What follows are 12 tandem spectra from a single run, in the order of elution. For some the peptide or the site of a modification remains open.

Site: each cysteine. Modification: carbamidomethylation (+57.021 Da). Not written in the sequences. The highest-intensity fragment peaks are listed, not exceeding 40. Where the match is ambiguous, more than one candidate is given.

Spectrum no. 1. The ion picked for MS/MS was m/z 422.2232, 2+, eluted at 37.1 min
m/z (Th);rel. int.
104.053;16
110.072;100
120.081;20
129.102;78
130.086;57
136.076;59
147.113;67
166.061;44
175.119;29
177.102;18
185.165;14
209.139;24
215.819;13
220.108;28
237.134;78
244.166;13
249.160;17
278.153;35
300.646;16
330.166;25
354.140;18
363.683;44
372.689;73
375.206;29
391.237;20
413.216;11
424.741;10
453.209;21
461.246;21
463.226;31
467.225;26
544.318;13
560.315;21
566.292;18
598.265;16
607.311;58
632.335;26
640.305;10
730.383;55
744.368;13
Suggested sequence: VHTDIMK [highly likely]
Chemical formula: C36H62N10O11S | Backbone bonds with an ion: 5 of 6 | Residues the ladder does not order: T3-D4
Peak assignments:
| m/z | ion |
|---|---|
| 104.05 | imm(M) |
| 110.07 | imm(H) |
| 129.10 | y1-H2O |
| 130.09 | y1-NH3 |
| 147.11 | y1 |
| 209.14 | a2 |
| 237.13 | b2 |
| 278.15 | y2 |
| 330.17 | internal TDI |
| 354.14 | internal HTD |
| 363.68 | y6-H2O^2 |
| 372.69 | y6^2 |
| 391.24 | y3 |
| 413.22 | parent-H2O^2 |
| 453.21 | b4 |
| 467.23 | internal HTDI |
| 566.29 | b5 |
| 607.31 | y5 |
| 744.37 | y6 |

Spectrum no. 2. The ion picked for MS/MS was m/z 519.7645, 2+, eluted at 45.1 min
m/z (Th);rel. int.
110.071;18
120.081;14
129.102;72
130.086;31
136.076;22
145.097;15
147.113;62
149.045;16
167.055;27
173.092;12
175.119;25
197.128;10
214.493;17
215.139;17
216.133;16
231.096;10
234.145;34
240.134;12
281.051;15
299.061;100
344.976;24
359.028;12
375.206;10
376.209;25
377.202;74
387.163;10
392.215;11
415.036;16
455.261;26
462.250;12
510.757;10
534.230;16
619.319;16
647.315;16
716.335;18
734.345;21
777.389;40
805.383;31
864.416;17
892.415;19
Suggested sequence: DRDFISASK [highly likely]
Chemical formula: C44H71N13O16 | Backbone bonds with an ion: 7 of 8 | Residues the ladder does not order: R2-D3
Peak assignments:
| m/z | ion |
|---|---|
| 120.08 | imm(F) |
| 129.10 | y1-H2O |
| 130.09 | y1-NH3 |
| 147.11 | y1 |
| 216.13 | y2-H2O |
| 234.15 | y2 |
| 387.16 | b3 |
| 392.22 | y4 |
| 462.25 | y8^2 |
| 510.76 | parent-H2O^2 |
| 534.23 | b4 |
| 619.32 | a5 |
| 647.32 | b5 |
| 716.34 | b6-H2O |
| 734.35 | b6 |
| 777.39 | a7 |
| 805.38 | b7 |
| 864.42 | a8 |
| 892.42 | b8 |

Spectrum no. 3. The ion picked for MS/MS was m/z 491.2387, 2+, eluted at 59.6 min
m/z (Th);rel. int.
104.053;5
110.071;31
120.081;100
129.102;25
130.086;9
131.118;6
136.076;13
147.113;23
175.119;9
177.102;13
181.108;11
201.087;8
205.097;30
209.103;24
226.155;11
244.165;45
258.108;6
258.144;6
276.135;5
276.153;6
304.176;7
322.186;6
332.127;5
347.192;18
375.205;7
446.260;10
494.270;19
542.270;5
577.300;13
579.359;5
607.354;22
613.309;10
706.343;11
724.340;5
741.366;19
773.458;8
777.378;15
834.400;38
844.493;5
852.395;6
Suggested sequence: unknown

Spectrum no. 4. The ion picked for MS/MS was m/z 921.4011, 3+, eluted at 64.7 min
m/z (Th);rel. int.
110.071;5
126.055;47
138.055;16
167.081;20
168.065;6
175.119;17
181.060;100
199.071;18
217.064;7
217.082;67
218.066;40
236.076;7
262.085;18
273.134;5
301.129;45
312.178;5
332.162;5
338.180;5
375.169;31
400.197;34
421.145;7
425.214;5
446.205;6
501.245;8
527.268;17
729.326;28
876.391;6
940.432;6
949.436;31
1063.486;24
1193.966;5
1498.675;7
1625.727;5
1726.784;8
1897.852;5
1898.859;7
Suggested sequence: unidentified

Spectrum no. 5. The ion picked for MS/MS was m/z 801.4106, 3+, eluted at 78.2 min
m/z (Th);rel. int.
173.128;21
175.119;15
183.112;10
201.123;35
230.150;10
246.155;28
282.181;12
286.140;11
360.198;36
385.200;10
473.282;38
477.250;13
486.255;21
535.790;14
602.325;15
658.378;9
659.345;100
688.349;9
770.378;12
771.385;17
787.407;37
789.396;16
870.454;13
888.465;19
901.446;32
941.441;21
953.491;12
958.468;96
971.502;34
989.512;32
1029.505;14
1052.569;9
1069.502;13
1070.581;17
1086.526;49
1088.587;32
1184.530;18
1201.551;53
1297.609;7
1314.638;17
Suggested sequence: LQEYFGKYGDLVEAVIMRDR [more likely than not]
Peak assignments:
| m/z | ion |
|---|---|
| 175.12 | y1 |
| 286.14 | internal GDL |
| 486.26 | y8-H2O^2 |
| 535.79 | y9-H2O^2 |
| 971.50 | y8-H2O |
| 989.51 | y8 |
| 1029.51 | b8 |
| 1069.50 | b9-NH3 |
| 1070.58 | y9-H2O |
| 1086.53 | b9 |
| 1088.59 | y9 |
| 1184.53 | b10-NH3 |
| 1201.55 | b10 |
| 1297.61 | b11-NH3 |
| 1314.64 | b11 |

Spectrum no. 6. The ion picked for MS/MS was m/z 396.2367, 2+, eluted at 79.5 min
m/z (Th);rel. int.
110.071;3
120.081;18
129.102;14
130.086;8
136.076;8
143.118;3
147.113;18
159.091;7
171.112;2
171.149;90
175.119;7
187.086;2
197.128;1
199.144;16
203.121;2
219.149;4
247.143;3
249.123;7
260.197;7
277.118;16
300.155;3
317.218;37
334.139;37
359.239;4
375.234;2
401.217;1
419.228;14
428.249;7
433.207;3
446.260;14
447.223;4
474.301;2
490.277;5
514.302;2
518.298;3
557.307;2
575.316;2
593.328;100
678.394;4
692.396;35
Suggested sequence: VVFEGLK [highly likely]
Chemical formula: C38H62N8O10 | Backbone bonds with an ion: 6 of 6 | Residues the ladder does not order: none
Peak assignments:
| m/z | ion |
|---|---|
| 120.08 | imm(F) |
| 129.10 | y1-H2O |
| 130.09 | y1-NH3 |
| 143.12 | internal GL-CO |
| 147.11 | y1 |
| 171.11 | internal GL |
| 171.15 | a2 |
| 199.14 | b2 |
| 219.15 | internal VF-CO |
| 247.14 | internal VF |
| 249.12 | internal FE-CO |
| 260.20 | y2 |
| 277.12 | internal FE |
| 300.16 | internal EGL |
| 317.22 | y3 |
| 334.14 | internal FEG |
| 428.25 | y4-H2O |
| 433.21 | internal VFEG |
| 446.26 | y4 |
| 447.22 | internal FEGL |
| 575.32 | y5-H2O |
| 593.33 | y5 |
| 692.40 | y6 |

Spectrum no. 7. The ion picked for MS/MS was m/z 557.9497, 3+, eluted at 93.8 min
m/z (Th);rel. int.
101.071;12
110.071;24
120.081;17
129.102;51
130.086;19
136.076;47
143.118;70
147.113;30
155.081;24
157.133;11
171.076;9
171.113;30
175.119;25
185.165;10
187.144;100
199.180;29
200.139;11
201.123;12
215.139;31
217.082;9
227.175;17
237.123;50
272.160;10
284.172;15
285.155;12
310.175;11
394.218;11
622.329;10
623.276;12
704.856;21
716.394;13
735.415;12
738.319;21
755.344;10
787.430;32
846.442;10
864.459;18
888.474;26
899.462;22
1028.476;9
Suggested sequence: TYSQAEKELNAYVR [highly likely]
Chemical formula: C73H114N20O25 | Backbone bonds with an ion: 4 of 13 | Residues the ladder does not order: T1-K7, N10-V13
Peak assignments:
| m/z | ion |
|---|---|
| 101.07 | imm(Q) |
| 136.08 | imm(Y) |
| 175.12 | y1 |
| 237.12 | a2 |
| 622.33 | y5 |
| 735.42 | y6 |
| 846.44 | y7-H2O |
| 864.46 | y7 |

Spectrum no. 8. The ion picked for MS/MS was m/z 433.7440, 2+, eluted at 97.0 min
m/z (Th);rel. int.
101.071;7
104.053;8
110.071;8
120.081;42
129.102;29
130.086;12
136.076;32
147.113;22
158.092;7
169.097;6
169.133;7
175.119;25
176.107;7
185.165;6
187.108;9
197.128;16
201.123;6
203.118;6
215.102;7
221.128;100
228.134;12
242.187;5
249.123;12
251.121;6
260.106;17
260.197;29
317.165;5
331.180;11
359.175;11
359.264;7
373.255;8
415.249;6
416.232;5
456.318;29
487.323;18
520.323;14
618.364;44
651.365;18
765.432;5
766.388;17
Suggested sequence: TFMGAVLK [highly likely]
Chemical formula: C40H67N9O10S | Backbone bonds with an ion: 6 of 7 | Residues the ladder does not order: G4-A5
Peak assignments:
| m/z | ion |
|---|---|
| 104.05 | imm(M) |
| 120.08 | imm(F) |
| 129.10 | y1-H2O |
| 130.09 | y1-NH3 |
| 147.11 | y1 |
| 221.13 | a2 |
| 228.13 | internal GAV |
| 242.19 | y2-H2O |
| 249.12 | b2 |
| 260.11 | internal MGA |
| 260.20 | y2 |
| 359.18 | internal MGAV |
| 359.26 | y3 |
| 487.32 | y5 |
| 618.36 | y6 |
| 765.43 | y7 |

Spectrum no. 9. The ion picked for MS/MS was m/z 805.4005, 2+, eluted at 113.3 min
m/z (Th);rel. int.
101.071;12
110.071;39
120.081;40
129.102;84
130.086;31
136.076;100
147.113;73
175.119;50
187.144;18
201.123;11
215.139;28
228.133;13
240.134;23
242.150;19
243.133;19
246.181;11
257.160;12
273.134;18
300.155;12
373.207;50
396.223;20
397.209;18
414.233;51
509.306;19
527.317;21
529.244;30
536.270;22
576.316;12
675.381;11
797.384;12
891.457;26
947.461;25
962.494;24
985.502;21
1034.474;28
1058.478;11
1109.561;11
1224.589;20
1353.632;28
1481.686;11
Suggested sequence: no reliable match

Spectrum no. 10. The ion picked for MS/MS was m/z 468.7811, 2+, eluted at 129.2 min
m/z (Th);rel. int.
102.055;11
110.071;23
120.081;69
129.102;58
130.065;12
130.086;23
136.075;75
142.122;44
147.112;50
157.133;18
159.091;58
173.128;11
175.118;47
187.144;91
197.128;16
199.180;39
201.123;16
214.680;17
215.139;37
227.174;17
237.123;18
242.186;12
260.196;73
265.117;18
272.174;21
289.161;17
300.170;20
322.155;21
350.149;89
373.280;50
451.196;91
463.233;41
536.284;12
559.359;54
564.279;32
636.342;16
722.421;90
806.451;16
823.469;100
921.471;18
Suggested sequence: ITYWILK [highly likely]
Chemical formula: C48H73N9O10 | Backbone bonds with an ion: 6 of 6 | Residues the ladder does not order: none
Peak assignments:
| m/z | ion |
|---|---|
| 129.10 | y1-H2O |
| 130.09 | y1-NH3 |
| 136.08 | imm(Y) |
| 147.11 | y1 |
| 159.09 | imm(W) |
| 187.14 | a2 |
| 197.13 | b2-H2O |
| 199.18 | internal IL-CO |
| 215.14 | b2 |
| 227.17 | internal IL |
| 237.12 | internal TY-CO |
| 242.19 | y2-H2O |
| 260.20 | y2 |
| 265.12 | internal TY |
| 272.17 | internal WI-CO |
| 300.17 | internal WI |
| 322.16 | internal YW-CO |
| 350.15 | internal YW |
| 373.28 | y3 |
| 451.20 | internal TYW |
| 463.23 | internal YWI |
| 536.28 | a4 |
| 559.36 | y4 |
| 564.28 | b4 |
| 722.42 | y5 |
| 823.47 | y6 |

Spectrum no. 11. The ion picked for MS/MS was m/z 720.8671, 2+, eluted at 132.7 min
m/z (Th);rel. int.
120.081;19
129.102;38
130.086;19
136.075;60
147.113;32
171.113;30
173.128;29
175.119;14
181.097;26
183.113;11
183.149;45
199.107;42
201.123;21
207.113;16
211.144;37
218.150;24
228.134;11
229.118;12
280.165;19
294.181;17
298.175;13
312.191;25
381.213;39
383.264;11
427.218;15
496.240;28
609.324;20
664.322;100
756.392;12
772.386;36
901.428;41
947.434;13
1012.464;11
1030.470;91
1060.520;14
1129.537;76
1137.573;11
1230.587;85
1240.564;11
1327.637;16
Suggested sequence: no peptide assigned

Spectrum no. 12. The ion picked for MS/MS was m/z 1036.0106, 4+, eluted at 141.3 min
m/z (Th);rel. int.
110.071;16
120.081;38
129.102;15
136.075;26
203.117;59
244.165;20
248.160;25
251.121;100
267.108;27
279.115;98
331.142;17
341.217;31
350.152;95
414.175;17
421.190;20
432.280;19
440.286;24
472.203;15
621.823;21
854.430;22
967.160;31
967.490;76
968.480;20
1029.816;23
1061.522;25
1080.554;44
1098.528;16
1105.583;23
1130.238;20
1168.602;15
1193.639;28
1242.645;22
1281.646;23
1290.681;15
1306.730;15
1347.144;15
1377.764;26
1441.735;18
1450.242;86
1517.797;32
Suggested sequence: unknown

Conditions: Metaproteogenomic study of filamentous chemosynthetic microbial biofilms at a shallow-water CO2/H2S gas vent, comparing a young biofilm (grown 4 days on glass slides) with an established filament community on rocks. One sample of each stage was analysed by label-free metaproteomics, with metagenomes used for protein identification. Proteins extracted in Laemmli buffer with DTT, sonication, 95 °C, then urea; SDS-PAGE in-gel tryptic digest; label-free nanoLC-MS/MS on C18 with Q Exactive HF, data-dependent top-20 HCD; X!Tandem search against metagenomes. Sample conditions: organism: microbial mat metagenome (Epsilon- and Gammaproteobacteria); material: filamentous microbial biofilm; setting: shallow-water marine gas vent, about 3 m depth; extract: total protein, Laemmli buffer and urea, in-gel trypsin digest; method: label-free nanoLC-MS/MS, C18, Q Exactive HF, data-dependent acquisition. Protease used: trypsin.